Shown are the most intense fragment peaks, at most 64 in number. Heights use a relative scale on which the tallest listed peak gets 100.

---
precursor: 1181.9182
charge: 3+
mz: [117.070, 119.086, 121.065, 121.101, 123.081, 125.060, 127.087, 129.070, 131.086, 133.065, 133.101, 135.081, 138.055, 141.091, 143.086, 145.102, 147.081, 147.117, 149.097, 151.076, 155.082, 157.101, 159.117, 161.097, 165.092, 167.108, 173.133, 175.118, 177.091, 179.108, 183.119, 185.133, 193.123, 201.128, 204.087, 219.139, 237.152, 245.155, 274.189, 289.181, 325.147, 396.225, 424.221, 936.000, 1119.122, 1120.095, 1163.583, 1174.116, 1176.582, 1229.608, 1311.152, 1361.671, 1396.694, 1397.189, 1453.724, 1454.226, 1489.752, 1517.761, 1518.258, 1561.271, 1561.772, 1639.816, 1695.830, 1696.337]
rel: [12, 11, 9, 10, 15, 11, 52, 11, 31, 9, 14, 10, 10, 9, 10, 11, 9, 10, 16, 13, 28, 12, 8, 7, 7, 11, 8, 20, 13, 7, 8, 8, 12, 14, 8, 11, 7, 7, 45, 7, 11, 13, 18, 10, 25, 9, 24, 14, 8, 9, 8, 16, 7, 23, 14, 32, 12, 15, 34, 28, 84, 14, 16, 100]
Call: GPP[Oxidation]GVSGALATYAAENSDSFRSELISYLTSPDVR
Certainty: toss-up, 40%
Alternatives: other (toss-up, 60%)
Ion assignments:
- a2, 127.087
- b2, 155.082
- y1, 175.118
- y2, 274.189
- b4, 325.147
- a5, 396.225
- b5, 424.221
- b14, 1229.608
- y25 2+, 1396.694
- y25 2+ M+1, 1397.189

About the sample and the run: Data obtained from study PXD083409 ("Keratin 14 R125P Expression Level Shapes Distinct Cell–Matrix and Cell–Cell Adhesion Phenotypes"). The sample was taken from Homo sapiens. Sample details: material: integrin adhesion complexes from keratinocytes; time: 72 h culture; extract: DTBP-crosslinked integrin adhesion complex isolation, in-gel trypsin digestion. The protease used was trypsin. The instrument was Q Exactive HF.